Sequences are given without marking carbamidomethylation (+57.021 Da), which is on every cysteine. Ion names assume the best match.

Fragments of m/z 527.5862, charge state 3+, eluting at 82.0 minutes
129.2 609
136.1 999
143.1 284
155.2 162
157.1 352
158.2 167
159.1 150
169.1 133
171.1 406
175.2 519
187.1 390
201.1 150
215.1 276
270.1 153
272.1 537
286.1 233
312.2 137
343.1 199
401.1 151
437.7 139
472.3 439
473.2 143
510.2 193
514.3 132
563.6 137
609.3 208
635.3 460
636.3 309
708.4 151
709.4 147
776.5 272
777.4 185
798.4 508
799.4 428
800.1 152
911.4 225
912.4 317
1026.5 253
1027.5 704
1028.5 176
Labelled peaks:
175.2 → y1
312.2 → y2
472.3 → y3
635.3 → y4
798.4 → y5
911.4 → y6
1026.5 → y7
343.1 → y7^3
563.6 → y8^2
171.1 → b2
270.1 → b3
143.1 → a2
157.1 → y1-18 or y2^2
136.1 → imm Y
473.2 → y3 13C
Top candidate: LGVDAVDLYYCHR, probability 0.99
Modifications: only the fixed ones
Precursor mass error: -5.4 ppm
Share of listed intensity explained: 45%
Bond coverage: 10 of 12
Measured neutral mass: 1579.737 Da

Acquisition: Taxonomy: Prymnesium parvum. Sample details: strain: 12B1; material: lyophilized cell pellet; extract: tryptic peptides (urea/SDS lysate). The enzyme used for digestion was trypsin. Measured on Orbitrap Fusion (HCD). Fragment masses are of low resolution, good to about 0.5 m/z.